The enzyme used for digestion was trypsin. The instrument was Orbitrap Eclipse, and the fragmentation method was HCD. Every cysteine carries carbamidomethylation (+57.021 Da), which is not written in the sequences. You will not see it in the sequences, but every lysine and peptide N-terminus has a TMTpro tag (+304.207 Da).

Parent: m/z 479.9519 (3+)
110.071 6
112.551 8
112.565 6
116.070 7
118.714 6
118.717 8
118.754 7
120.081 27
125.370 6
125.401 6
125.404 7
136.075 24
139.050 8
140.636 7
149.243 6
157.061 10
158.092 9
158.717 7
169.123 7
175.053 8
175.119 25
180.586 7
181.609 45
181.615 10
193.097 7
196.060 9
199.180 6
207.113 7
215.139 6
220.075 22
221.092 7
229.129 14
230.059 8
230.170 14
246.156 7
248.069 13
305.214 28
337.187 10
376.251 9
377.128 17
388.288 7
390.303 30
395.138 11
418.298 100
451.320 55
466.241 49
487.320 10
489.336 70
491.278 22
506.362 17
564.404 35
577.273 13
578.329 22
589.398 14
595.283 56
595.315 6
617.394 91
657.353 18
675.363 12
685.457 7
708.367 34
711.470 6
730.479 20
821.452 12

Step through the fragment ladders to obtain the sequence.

Precursor m/z = 479.9519, charge = 3+, neutral mass = 1436.834 Da.

In the y series, reading runs from the C-terminus and begins at water plus a proton (19.018):
y1 175.119: +156.101 = R
y2 246.156: +71.037 = A
y4 466.241: +220.085 = a mass that would fit G + Y
y5 595.283: +129.042 = E
y6 708.367: +113.084 = L/I
y7 821.452: +113.085 = L/I
Final y -> MH+: 616.39 = unidentified residues

Reading from the N-terminal end, the b series starts at a proton (1.007):
b1 418.298: +417.291 = L/I with the terminal +304.21
b2 489.336: +71.038 = A
b3 617.394: +128.058 = Q
b4 730.479: +113.085 = L/I

Sequence with mass gaps: LAQLLE[220.085]AR. Read L as L or I.

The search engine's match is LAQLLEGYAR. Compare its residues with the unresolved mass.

220.085 = GY (calculated 220.085)
The peptide's calculated mass is 1436.831 Da.

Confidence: 0.99
Peak annotations: 418.298 b1 | 617.394 b3 | 489.336 b2 | 595.283 y5 | 466.241 y4 | 708.367 y6 | 390.303 a1 | 305.214 cleaved tag | 175.119 y1 | 136.075 immonium Y | 730.479 b4 | 589.398 a3 | 229.129 y2-NH3 | 577.273 y5-H2O | 821.452 y7 | 158.092 y1-NH3 | 193.097 internal GY-CO | 246.156 y2 | 221.092 internal GY